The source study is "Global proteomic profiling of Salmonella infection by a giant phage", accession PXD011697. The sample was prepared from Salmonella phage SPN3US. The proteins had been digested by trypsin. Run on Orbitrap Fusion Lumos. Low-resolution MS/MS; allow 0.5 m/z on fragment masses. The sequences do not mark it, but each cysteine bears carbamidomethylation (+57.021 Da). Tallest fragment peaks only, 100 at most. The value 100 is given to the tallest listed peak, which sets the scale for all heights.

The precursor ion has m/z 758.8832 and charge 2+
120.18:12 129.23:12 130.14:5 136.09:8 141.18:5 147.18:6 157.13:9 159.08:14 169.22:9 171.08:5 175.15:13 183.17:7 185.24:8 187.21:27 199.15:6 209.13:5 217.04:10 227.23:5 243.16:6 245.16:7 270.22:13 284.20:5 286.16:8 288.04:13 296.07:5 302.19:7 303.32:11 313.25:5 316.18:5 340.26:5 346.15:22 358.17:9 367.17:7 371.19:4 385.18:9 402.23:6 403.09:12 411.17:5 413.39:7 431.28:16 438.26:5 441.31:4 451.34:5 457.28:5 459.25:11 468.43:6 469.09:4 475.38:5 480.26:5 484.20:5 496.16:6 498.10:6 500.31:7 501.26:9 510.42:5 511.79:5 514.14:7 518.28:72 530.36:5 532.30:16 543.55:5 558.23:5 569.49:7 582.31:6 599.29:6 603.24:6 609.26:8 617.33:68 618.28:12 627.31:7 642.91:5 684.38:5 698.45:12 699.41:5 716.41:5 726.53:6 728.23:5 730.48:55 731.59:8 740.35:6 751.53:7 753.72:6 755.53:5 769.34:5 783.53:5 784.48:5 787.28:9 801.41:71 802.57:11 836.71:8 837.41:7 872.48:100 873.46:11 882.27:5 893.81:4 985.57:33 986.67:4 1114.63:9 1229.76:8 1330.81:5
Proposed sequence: GETDELAALVSQQR
Chance of being right: 99%
PTMs: none; Chemical formula: C62H105N19O25; Bond coverage: 12 of 13; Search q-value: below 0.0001; Measured neutral mass: 1515.752 Da
Assigned peaks:
y1-H2O: 157.13
a2: 159.08
b2-H2O: 169.22
y1: 175.15
b2: 187.21
b3-H2O: 270.22
y2-NH3: 286.16
b3: 288.04
y2: 303.32
b4-H2O: 385.18
b4: 403.09
y3: 431.28
y4-H2O: 500.31
y4-NH3: 501.26
b5-H2O: 514.14
y4: 518.28
b5: 532.30
y5-H2O: 599.29
y5: 617.33
y5 iso1: 618.28
b6-H2O: 627.31
b7-H2O: 698.45
b7-H2O iso1: 699.41
b7: 716.41
y6: 730.48
y6 iso1: 731.59
b8-H2O: 769.34
y7-H2O: 783.53
b8: 787.28
y7: 801.41
y7 iso1: 802.57
y8: 872.48
y8 iso1: 873.46
y9: 985.57
y9 iso1: 986.67
y10: 1114.63
y11: 1229.76
y12: 1330.81